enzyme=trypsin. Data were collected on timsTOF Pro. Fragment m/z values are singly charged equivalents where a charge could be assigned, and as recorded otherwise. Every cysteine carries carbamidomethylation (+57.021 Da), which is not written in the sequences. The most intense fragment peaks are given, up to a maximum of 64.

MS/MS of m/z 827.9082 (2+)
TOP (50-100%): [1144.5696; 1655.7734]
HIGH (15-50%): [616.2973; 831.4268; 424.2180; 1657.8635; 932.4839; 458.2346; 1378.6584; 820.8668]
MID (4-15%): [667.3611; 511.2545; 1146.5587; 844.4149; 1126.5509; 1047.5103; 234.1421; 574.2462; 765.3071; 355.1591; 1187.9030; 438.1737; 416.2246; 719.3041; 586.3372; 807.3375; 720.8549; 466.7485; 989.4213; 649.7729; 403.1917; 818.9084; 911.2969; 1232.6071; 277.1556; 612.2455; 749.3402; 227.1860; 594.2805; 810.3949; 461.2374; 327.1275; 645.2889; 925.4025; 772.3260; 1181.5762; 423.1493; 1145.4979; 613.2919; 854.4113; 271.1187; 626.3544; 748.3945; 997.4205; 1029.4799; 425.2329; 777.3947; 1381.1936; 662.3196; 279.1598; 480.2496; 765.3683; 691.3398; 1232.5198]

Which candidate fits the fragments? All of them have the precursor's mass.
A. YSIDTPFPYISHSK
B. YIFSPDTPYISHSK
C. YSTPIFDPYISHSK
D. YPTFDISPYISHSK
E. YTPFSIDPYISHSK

B
Ion matches (b and y): 4 for A, 13 for B, 4 for C, 5 for D and 5 for E.

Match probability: 99%
Explained peaks: 234.1421 y2, 458.2346 y4, 831.4268 y7, 416.2246 y7++, 932.4839 y8, 466.7485 y8++, 1047.5103 y9, 1144.5696 y10, 616.2973 y11++, 1378.6584 y12, 277.1556 b2, 424.2180 b3, 511.2545 b4, 1029.4799 y9-H2O, 1126.5509 y10-H2O, 818.9084 parent-H2O++, 461.2374 internal PYIS, 574.2462 internal PDTPY